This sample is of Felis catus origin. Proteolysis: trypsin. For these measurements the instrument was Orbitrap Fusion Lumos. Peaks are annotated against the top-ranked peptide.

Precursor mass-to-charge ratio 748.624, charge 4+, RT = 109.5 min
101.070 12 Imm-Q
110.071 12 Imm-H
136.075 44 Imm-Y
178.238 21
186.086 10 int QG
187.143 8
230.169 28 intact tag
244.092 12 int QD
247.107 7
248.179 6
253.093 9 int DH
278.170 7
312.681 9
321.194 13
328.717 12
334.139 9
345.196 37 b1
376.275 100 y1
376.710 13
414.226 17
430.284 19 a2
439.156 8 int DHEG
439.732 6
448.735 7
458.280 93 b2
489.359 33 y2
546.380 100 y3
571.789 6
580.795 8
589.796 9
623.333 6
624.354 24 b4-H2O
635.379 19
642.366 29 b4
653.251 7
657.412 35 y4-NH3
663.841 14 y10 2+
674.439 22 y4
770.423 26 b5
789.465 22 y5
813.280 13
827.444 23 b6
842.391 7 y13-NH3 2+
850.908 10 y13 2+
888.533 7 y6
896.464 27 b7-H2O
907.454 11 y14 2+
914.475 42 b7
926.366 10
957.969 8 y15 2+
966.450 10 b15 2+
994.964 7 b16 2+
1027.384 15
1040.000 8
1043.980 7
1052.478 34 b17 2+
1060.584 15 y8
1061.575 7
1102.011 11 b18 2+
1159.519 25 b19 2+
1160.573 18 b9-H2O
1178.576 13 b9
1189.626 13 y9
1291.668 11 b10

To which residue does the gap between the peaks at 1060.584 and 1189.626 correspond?
The step is 129.042; glutamate (E) has residue mass 129.043 and matches it.

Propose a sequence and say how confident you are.
#1 [TMT6plex]-DLPSQGSYTLMQDHEGDVDQGLK[TMT6plex] (firm, 99%)

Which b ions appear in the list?
b1, b2, b4, b5, b6, b7, b9, b10, b15, b16, b17, b18 and b19.

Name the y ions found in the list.
y1, y2, y3, y4, y5, y6, y8, y9, y10, y13, y14 and y15.